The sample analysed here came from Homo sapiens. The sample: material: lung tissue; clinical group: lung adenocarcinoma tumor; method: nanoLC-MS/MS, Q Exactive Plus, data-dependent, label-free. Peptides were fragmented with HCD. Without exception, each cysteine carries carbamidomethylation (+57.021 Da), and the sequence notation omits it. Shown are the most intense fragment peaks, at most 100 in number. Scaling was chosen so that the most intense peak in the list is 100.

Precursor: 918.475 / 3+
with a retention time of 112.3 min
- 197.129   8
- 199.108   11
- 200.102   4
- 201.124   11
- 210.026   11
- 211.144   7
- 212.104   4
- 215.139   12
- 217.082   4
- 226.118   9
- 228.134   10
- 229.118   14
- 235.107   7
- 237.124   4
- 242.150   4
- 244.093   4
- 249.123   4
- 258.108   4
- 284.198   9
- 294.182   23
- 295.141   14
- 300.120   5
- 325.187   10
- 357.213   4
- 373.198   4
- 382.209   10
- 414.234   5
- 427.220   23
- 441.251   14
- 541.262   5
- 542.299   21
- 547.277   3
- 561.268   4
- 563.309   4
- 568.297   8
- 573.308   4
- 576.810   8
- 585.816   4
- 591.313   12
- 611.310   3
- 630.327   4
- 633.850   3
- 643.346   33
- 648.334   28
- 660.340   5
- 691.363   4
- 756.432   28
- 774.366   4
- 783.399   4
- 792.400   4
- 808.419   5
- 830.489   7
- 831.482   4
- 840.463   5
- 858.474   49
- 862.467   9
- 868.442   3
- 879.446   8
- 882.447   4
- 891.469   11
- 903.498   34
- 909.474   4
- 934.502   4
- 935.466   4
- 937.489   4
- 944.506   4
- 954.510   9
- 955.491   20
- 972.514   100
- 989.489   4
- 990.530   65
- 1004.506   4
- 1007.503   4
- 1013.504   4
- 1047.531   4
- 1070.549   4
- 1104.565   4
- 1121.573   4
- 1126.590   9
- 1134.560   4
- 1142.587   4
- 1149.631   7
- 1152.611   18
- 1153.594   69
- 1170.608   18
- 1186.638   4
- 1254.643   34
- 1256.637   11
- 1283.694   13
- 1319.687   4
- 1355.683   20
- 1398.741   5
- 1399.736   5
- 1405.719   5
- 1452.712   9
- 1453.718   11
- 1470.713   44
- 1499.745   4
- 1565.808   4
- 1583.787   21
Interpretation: KLDSFGPINPTLN[+0.9840]TTYSFLTTFFK (confidence 99%)
Theoretical neutral mass: 2752.4000 Da
Bond coverage: 19 of 23
From protein: Beta-hexosaminidase subunit beta (HEXB, P07686)
Organism: Homo sapiens
Order not fixed by the main ion series: K1-L2, S4-F5, P10-T11, F23-K24
Peak identities: {"TL-H2O internal": 197.129, "PT internal": 199.108, "LD-CO internal": 201.124, "PI internal": 211.144, "NP internal": 212.104, "TL internal": 215.139, "N[+0.9840]T internal": 217.082, "IN internal": 228.134, "LD internal": 229.118, "SF internal": 235.107, "TF internal": 249.123, "y2": 294.182, "PIN internal": 325.187, "b3": 357.213, "b7²⁺": 373.198, "GPIN internal": 382.209, "b4-NH3": 427.220, "y3": 441.251, "y4": 542.299, "y9-H2O²⁺": 568.297, "b5-H2O": 573.308, "b11-H2O²⁺": 576.810, "b11²⁺": 585.816, "b5": 591.313, "b6-H2O": 630.327, "b12-NH3²⁺": 633.850, "y5": 643.346, "b6": 648.334, "b13-NH3²⁺": 691.363, "y6": 756.432, "y13-H2O²⁺": 783.399, "y13²⁺": 792.400, "b8-H2O": 840.463, "b8": 858.474, "b16²⁺": 882.447, "y7": 903.498, "b9-H2O": 954.510, "b9-NH3": 955.491, "b9": 972.514, "y8": 990.530, "b19-NH3²⁺": 1047.531, "b11-H2O": 1152.611, "y9": 1153.594, "b11": 1170.608, "y10": 1254.643, "y22²⁺": 1256.637, "b12": 1283.694, "y11": 1355.683, "b13": 1398.741, "b13+i": 1399.736, "y12-H2O": 1452.712, "y12-H2O+i": 1453.718, "y12": 1470.713, "y13-H2O": 1565.808, "y13": 1583.787}